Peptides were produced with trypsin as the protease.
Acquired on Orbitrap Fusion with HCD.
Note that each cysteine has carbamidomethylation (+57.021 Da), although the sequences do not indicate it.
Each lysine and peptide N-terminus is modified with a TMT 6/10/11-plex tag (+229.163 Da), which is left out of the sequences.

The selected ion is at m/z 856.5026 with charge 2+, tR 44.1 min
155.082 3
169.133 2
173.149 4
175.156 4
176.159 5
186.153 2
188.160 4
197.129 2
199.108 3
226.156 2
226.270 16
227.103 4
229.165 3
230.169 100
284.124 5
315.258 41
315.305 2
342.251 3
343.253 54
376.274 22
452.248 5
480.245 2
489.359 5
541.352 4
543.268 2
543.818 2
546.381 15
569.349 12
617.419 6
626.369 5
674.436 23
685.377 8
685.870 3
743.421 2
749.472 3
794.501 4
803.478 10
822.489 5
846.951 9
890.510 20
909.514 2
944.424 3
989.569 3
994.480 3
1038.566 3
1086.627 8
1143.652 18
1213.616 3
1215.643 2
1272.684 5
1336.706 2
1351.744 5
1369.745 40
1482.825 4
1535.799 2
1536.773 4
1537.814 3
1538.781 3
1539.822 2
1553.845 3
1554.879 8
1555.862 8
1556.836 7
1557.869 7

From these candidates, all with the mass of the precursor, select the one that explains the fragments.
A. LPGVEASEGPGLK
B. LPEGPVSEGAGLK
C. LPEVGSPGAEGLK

B: LPEGPVSEGAGLK.

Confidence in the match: very strong, 99%
Fragment matches:
mz,ion
230.169,whole tag
343.253,b1
315.258,a1
1369.745,y12
674.436,y5
376.274,y1
890.510,y7
1143.652,y10
546.381,y3
569.349,b3
803.478,y6
685.377,y12(2+)
1086.627,y9
617.419,y4
284.124,internal PEG
626.369,b4
1272.684,y11
1351.744,y12-H2O
489.359,y2
822.489,b6
541.352,a3
227.103,internal PE
989.569,y8
1038.566,b8
199.108,internal PE-CO
155.082,internal GP
197.129,internal PV
169.133,internal PV-CO
480.245,internal PEGPV
909.514,b7
543.818,y9(2+)